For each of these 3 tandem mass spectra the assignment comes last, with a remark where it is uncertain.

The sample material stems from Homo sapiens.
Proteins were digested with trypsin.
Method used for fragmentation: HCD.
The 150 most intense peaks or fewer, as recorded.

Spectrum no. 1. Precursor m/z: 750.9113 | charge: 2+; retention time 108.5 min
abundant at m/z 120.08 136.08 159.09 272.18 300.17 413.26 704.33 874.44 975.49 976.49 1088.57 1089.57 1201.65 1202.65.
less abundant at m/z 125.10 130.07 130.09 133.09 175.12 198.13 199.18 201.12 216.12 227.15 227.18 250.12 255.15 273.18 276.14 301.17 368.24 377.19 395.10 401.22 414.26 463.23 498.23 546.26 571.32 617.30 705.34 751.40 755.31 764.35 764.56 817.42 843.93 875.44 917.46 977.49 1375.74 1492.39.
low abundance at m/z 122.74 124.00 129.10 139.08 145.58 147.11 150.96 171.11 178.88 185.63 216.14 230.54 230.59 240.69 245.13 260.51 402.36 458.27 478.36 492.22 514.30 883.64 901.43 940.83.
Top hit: WLLLTGISAQQN(+0.98)R
Certainty: toss-up
Alternative assignments: WLLLTGISAQQ(+0.98)NR (long shot); WLLLTGISAQ(+0.98)QNR (long shot)
The fragments leave the site open.
What each peak is (top candidate): 175.12 y1; 546.26 y4; 617.30 y5; 704.33 y6; 817.42 y7; 874.44 y8; 975.49 y9; 1088.57 y10; 1201.65 y11; 300.17 b2; 413.26 b3; 272.18 a2; 171.11 internal-GI; 199.18 internal-LL-CO; 201.12 internal-IS; 227.18 internal-LL; 159.09 W immonium; 273.18 a2 13C; 301.17 b2 13C; 414.26 b3 13C; 705.34 y6 13C; 875.44 y8 13C; 976.49 y9 13C; 977.49 y9 13C2; 1089.57 y10 13C; 1202.65 y11 13C

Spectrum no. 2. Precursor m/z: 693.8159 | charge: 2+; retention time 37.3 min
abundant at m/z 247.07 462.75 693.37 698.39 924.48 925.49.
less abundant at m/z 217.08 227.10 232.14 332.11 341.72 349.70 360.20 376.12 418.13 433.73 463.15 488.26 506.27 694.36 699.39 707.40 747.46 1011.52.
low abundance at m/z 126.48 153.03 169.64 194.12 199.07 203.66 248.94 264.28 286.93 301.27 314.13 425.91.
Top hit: MDESPEPLQQGR
Certainty: near certain
Mass error: -5.2 ppm
Share of listed intensity explained: 81%
Order taken from the database: M1-D2, P5-E6, P7-L8, G11-R12
What each peak is: 232.14 y2; 360.20 y3; 488.26 y4; 698.39 y6; 349.70 y6^2; 924.48 y8; 462.75 y8^2; 1011.52 y9; 506.27 y9^2; 247.07 b2; 376.12 b3; 463.15 b4; 199.07 internal-ES-H2O; 217.08 internal-ES; 227.10 internal-PE; 314.13 internal-ESP; 332.11 internal-DES; 699.39 y6 13C; 925.49 y8 13C

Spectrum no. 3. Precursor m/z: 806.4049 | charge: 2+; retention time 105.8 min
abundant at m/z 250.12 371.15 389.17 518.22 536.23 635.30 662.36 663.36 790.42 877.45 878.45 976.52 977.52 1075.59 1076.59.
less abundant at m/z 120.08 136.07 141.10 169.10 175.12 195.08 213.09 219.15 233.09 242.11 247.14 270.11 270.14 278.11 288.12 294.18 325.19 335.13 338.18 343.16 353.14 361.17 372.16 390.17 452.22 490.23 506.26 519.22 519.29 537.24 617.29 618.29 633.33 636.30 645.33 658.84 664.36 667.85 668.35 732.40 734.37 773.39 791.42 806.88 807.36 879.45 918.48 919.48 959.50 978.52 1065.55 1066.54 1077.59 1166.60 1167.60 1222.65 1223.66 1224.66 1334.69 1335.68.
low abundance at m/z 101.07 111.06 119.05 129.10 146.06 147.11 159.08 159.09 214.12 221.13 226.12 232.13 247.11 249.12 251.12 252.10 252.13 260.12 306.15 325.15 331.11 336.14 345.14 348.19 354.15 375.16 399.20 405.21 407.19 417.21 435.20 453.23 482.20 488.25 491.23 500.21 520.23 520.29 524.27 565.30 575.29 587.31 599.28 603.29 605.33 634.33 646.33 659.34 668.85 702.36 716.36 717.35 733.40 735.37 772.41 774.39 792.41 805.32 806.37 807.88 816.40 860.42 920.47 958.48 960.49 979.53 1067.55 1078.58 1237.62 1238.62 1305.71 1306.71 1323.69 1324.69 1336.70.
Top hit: (+43.01)-STGTFVVSQPLNYR
Certainty: near certain
Mass error: -6.2 ppm
Share of listed intensity explained: 53%
Order taken from the database: S1-T4
What each peak is: 175.12 y1; 338.18 y2; 452.22 y3; 565.30 y4; 662.36 y5; 790.42 y6; 877.45 y7; 976.52 y8; 1075.59 y9; 1222.65 y10; 435.20 y3-NH3; 645.33 y5-NH3; 773.39 y6-NH3; 860.42 y7-NH3; 959.50 y8-NH3; 717.35 b7-H2O; 159.08 internal-TG; 219.15 internal-FV-CO; 221.13 internal-TF-CO; 226.12 internal-QP; 242.11 internal-TGT-H2O; 247.14 internal-FV; 249.12 internal-TF; 250.12 internal-NY-CO; 260.12 internal-TGT; 278.11 internal-NY; 306.15 internal-GTF; 325.19 internal-PLN; 348.19 internal-TFV; 405.21 internal-GTFV; 407.19 internal-TGTF; 488.25 internal-PLNY; 101.07 Q immonium; 120.08 F immonium; 136.07 Y immonium; 251.12 internal-NY-CO 13C; 453.23 y3 13C; 646.33 y5-NH3 13C; 663.36 y5 13C; 664.36 y5 13C2; 774.39 y6-NH3 13C; 791.42 y6 13C; 878.45 y7 13C; 879.45 y7 13C2; 960.49 y8-NH3 13C; 977.52 y8 13C; 978.52 y8 13C2; 1076.59 y9 13C; 1077.59 y9 13C2; 1223.66 y10 13C; 1224.66 y10 13C2